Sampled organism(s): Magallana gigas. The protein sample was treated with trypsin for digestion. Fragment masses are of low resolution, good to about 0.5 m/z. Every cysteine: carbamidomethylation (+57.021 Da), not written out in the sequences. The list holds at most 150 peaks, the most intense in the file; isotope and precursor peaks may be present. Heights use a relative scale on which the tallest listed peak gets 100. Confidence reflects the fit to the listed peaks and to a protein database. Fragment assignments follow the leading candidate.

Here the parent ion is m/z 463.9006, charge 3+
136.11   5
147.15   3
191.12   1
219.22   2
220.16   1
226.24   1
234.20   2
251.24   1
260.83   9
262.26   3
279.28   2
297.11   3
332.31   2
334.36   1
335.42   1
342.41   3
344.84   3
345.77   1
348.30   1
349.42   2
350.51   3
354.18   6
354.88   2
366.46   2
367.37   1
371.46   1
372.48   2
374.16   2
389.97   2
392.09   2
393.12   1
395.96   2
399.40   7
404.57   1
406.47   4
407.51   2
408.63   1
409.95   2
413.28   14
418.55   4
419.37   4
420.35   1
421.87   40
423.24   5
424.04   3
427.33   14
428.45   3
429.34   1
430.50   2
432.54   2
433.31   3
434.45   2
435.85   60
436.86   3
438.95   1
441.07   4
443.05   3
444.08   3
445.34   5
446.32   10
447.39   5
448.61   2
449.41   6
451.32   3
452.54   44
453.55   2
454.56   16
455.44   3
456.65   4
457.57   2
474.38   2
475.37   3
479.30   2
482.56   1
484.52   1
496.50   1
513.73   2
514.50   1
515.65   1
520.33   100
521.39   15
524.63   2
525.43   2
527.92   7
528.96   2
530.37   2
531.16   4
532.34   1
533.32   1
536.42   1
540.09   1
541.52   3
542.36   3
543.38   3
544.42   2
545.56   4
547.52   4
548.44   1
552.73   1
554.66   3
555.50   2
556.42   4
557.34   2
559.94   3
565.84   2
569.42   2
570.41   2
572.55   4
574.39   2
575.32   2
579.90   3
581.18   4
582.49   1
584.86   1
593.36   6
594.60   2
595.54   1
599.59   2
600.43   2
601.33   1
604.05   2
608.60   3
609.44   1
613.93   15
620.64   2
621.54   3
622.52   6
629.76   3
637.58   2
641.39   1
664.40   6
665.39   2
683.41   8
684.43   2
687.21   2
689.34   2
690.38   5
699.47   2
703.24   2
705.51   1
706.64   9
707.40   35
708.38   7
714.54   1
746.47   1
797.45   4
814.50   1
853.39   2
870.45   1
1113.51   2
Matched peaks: 147.15 is y1 +K | 423.24 is y3 +YI | 520.33 is y4 +P | 260.83 is y4++ | 683.41 is y5 +Y | 342.41 is y5++ | 797.45 is y6 +N | 399.40 is y6++ | 556.42 is y9++ +SLN | 593.36 is b5 | 707.40 is b6 +N | 435.85 is b7++ +Y | 136.11 is imm(Y) | 521.39 is y4 13C | 684.43 is y5 13C | 708.38 is b6 13C
Suggested sequence: MFSLNNYPYIK
Confidence: near certain, 99%
Monoisotopic mass: 1388.6799 Da; Intensity explained: 38%; Cleavages seen: 6 of 10; Order taken from the database: M1-F2, S3-N5, Y9-I10